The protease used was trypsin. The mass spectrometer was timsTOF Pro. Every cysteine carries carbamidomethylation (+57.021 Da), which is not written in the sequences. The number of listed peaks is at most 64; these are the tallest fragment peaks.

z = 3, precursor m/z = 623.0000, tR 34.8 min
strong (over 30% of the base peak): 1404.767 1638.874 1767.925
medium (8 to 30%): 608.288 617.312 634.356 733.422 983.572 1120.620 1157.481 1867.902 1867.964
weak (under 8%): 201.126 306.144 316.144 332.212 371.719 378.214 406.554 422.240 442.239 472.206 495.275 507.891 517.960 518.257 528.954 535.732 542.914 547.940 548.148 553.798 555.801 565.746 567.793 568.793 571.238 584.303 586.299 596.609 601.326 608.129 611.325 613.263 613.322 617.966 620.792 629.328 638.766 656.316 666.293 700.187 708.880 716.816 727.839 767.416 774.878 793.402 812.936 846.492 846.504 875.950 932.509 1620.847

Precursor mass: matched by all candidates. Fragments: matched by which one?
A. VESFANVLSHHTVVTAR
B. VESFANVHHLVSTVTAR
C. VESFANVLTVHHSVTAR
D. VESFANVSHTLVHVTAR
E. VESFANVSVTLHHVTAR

B. Count the b and y ions that match: 4 for A, 10 for B, 4 for C, 4 for D and 4 for E.

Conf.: 99%
What each peak is:
201.126 a2+
306.144 internal-SFA
567.793 b10++
617.312 b11++
634.356 y6+
733.422 y7+
767.416 y14-H2O++
846.504 y8+
875.950 y16-NH3++
983.572 y9+
1120.620 y10+
1404.767 y13+
1620.847 y15-H2O+
1638.874 y15+
1767.925 y16+